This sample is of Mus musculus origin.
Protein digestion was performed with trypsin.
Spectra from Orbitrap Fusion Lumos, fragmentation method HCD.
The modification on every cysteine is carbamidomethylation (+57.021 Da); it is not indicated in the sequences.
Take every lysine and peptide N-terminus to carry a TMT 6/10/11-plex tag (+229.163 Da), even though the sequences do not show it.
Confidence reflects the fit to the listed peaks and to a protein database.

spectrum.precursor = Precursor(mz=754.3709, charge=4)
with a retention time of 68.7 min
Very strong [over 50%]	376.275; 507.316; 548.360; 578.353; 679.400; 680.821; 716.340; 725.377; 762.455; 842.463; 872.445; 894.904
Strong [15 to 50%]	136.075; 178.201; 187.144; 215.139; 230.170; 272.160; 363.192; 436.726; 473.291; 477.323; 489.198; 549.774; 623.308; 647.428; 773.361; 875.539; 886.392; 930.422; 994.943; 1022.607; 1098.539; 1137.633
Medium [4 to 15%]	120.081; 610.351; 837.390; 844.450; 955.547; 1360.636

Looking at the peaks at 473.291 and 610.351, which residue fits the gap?
The gap is 137.060, which matches histidine (H), residue mass 137.059.

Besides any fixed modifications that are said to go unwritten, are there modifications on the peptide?
None to report.

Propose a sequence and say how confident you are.
GSVHDFPEFDANQDAEALYTAMK
Est. probability: 0.99

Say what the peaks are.
- 376.275: y1 +K
- 507.316: y2 +M
- 578.353: y3 +A
- 679.400: y4 +T
- 842.463: y5 +Y
- 955.547: y6 +L
- 473.291: b3 +GSV
- 610.351: b4 +H
- 725.377: b5 +D
- 363.192: b5^2
- 872.445: b6 +F
- 436.726: b6^2
- 1098.539: b8 +PE
- 549.774: b8^2
- 623.308: b9^2 +F
- 1360.636: b10 +D
- 680.821: b10^2
- 716.340: b11^2 +A
- 773.361: b12^2 +N
- 837.390: b13^2 +Q
- 894.904: b14^2 +D
- 930.422: b15^2 +A
- 994.943: b16^2 +E
- 886.392: b14-NH3^2
- 844.450: a6
- 489.198: internal-DFPE
- 120.081: imm(F)
- 136.075: imm(Y)
- 230.170: whole tag

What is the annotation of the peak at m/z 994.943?
At m/z 994.943 the ion is b16^2, which denotes the first 16 residues (GSVHDFPEFDANQDAE), charge 2+.